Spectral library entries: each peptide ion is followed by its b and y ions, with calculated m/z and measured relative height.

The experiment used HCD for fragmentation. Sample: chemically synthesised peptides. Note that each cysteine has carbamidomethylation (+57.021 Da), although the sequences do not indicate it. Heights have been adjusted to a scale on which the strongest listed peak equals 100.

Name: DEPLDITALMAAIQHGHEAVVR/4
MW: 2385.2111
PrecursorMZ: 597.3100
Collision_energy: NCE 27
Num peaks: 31
175.12 2 y1
245.08 37 b2
342.13 5 b3
382.54 2 y10+++
406.22 2 y11+++
429.90 8 y12+++
444.29 4 y4
452.74 8 y8++
473.58 17 y13+++
511.28 6 y14+++
516.77 6 y9++
534.96 2 y15+++
568.64 6 y16+++
573.31 26 y10++
606.33 5 y17+++
608.83 55 y11++
644.35 95 y12++
644.68 7 y18+++
682.37 2 y19+++
709.87 82 y13++
714.72 100 y20+++
766.41 26 y14++
767.42 20 y7
801.93 23 y15++
852.45 39 y16++
904.47 6 y8
909.00 6 y17++
966.51 32 y18++
968.49 3 b9
1023.05 6 y19++
1032.53 2 y9

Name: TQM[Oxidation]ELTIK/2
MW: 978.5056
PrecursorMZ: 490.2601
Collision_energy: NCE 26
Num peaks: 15
147.11 15 y1
230.11 46 b2
260.20 8 y2
361.24 15 y3
375.71 2 y6++
377.15 3 b3
439.74 21 y7++
474.33 10 y4
506.19 3 b4
603.37 19 y5
619.28 2 b5
720.32 2 b6
750.41 100 y6
833.41 1 b7
878.47 6 y7

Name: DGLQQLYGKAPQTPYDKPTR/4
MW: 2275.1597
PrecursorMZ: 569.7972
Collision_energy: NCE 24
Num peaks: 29
173.06 11 b2
175.12 5 y1
251.16 3 y4++
286.14 28 b3
373.22 3 y3
401.54 12 y10+++
414.20 8 b4
438.73 12 y7++
467.92 5 y12+++
486.93 23 y13+++
489.26 7 y8++
501.31 4 y4
502.26 2 b9++
537.78 5 b10++
541.28 66 y14+++
553.29 2 y9++
578.98 40 y15+++
601.81 49 y10++
621.66 56 y16+++
637.33 14 y11++
655.34 7 b6
664.35 100 y17+++
701.36 3 b19+++
702.04 20 y18+++
721.05 4 y19+++
729.89 10 y13++
811.42 8 y14++
867.96 5 y15++
876.46 8 y7

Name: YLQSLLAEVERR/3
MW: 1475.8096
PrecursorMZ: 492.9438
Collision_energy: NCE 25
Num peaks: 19
166.11 1 y2++
175.12 1 y1
277.15 9 b2
280.17 1 y4++
331.22 1 y2
344.69 1 y5++
380.21 2 y6++
405.21 1 b3
436.75 3 y7++
460.26 1 y3
492.25 1 b4
493.29 7 y8++
536.81 28 y9++
559.33 1 y4
600.84 100 y10++
657.38 20 y11++
688.37 1 y5
759.41 1 y6
872.49 1 y7

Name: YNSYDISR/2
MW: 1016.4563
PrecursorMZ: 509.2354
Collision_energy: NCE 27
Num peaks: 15
175.12 4 y1
262.15 14 y2
278.11 48 b2
327.17 1 y5++
365.15 9 b3
370.68 1 y6++
375.24 21 y3
427.70 2 y7++
490.26 52 y4
528.21 1 b4
643.24 1 b5
653.33 26 y5
740.36 100 y6
756.32 1 b6
854.40 29 y7

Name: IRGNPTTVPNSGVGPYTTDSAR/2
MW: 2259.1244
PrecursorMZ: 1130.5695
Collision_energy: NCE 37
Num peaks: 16
175.12 37 y1
246.16 8 y2
270.19 8 b2
333.19 100 y3
441.26 11 b4
740.40 8 b7
839.47 25 b8
910.43 11 y8
910.44 11 y18++
967.45 8 y9
967.47 8 y19++
1350.71 8 b14
1421.67 64 y14
1520.73 13 y15
1621.78 10 y16
1927.95 24 b19

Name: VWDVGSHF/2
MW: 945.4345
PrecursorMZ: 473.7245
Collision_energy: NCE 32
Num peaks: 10
166.09 100 y1
286.15 15 b2
303.15 41 y2
390.18 8 y3
391.19 2 b7++
401.18 9 b3
447.20 22 y4
546.27 29 y5
661.29 71 y6
847.37 24 y7

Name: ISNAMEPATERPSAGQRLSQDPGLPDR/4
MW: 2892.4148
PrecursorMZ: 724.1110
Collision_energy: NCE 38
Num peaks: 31
175.12 29 y1
201.12 5 b2
290.15 1 y2
315.17 3 b3
327.68 1 y6++
386.20 3 b4
387.20 6 y3
480.25 1 y13+++
500.28 1 y4
557.30 1 y5
617.33 2 y17+++
627.33 1 y11++
637.32 4 b18+++
654.36 100 y6
660.34 3 y18+++
694.02 1 y19+++
717.70 1 y20+++
719.87 1 y13++
750.05 16 y21+++
769.38 1 y7
793.07 3 y22+++
798.91 9 y15++
836.75 6 y23+++
847.43 4 y16++
860.43 3 y24+++
897.44 1 y8
898.44 3 y25+++
927.45 5 y26+++
984.47 2 y9
1040.53 7 y19++
1097.56 2 y10